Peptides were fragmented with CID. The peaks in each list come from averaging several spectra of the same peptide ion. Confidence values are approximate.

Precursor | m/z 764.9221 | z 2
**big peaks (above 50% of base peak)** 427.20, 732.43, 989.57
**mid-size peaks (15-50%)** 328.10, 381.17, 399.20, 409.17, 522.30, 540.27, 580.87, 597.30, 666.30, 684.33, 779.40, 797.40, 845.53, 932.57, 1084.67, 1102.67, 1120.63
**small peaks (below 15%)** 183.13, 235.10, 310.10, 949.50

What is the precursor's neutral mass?
Multiplying (m/z − 1.00728) by 2 gives a neutral mass of 1527.830 Da.

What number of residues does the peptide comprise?
Its length is 14 residues.

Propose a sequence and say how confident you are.
Q(pyro)ESVLGSIPLLSFR (prob. 99%)

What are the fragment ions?
b3-H2O (310.10); b4-H2O (409.17); y4 (522.30); b5 (540.27); b6 (597.30); b7-H2O (666.30); b7 (684.33); y6 (732.43); b8-H2O (779.40); b8 (797.40); y7 (845.53); y8 (932.57); y9 (989.57); y10-H2O (1084.67); y10 (1102.67); b11 (1120.63)

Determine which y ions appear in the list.
y4, y6, y7, y8, y9 and y10.

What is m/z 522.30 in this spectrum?
m/z 522.30: y4, the last 4 residues (LSFR), charge 1+.

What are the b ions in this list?
b5, b6, b7, b8 and b11.